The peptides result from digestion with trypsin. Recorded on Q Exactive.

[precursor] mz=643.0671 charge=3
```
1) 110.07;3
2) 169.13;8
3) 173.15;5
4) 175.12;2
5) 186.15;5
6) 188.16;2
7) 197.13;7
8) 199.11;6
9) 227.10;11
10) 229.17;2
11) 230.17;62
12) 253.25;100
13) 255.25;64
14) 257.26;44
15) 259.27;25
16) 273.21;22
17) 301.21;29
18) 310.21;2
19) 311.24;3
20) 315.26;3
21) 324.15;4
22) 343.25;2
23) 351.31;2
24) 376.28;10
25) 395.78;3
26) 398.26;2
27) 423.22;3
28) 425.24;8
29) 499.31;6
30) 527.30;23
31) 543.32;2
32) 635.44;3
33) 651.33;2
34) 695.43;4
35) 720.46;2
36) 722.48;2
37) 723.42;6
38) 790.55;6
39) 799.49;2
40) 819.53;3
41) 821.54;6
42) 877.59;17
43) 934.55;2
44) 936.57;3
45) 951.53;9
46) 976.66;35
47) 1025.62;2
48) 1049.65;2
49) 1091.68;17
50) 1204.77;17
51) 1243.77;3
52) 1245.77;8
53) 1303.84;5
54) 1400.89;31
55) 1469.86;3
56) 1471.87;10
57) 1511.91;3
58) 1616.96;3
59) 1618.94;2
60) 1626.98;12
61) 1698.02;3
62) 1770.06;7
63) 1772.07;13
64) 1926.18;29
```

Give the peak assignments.
376.28 y1, 790.55 y3, 395.78 y3++, 877.59 y4, 976.66 y5, 1091.68 y6, 1204.77 y7, 1303.84 y8, 1400.89 y9, 1626.98 y11, 301.21 b1, 398.26 b2, 527.30 b3, 723.42 b5, 951.53 b7, 1511.91 y10-H2O, 273.21 a1, 499.31 a3, 695.43 a5, 310.21 PVL internal, 324.15 PEP internal, 423.22 PEPV internal, 425.24 PVLD internal, 651.33 PEPVLD internal, 230.17 cleaved tag

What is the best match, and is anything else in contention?
[TMT6plex]-APEPVLDVSGK[TMT6plex]K[TMT6plex]
Confidence: confident

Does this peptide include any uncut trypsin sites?
1 altogether: after K11.

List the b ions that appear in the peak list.
b1, b2, b3, b5 and b7.

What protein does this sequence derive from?
Uncharacterized protein (KIW84_013360, A0A9D5BK51, Pisum sativum), residues 22 to 33.

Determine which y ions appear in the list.
y1, y3, y4, y5, y6, y7, y8, y9 and y11.